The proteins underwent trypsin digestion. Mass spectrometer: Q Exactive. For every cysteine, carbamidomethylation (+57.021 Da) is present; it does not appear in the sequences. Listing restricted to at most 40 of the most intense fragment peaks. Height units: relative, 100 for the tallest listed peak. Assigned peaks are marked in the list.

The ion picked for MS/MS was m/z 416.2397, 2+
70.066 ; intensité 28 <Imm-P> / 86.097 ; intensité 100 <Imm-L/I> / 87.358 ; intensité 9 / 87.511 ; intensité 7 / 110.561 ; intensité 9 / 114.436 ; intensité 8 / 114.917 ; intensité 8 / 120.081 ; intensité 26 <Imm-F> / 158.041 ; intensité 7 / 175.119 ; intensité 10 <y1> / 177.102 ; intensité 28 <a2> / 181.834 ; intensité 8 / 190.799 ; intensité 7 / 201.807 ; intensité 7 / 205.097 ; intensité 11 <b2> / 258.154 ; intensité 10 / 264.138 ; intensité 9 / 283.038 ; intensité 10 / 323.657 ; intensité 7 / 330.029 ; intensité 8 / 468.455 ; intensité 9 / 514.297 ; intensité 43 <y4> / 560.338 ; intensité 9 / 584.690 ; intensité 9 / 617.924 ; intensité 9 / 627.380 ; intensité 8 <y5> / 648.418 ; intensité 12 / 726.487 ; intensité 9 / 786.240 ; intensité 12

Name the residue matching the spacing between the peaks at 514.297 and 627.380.
The spacing of 113.083 matches leucine or isoleucine (L/I), whose residue mass is 113.084.

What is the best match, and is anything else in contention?
1. GFIPLER - 95%

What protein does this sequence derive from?
Starch-binding domain-containing protein 1 (stbd1, A0A671W389), residues 1151 to 1157.

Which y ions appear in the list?
y1, y4 and y5.

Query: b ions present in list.
b2.

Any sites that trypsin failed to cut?
None.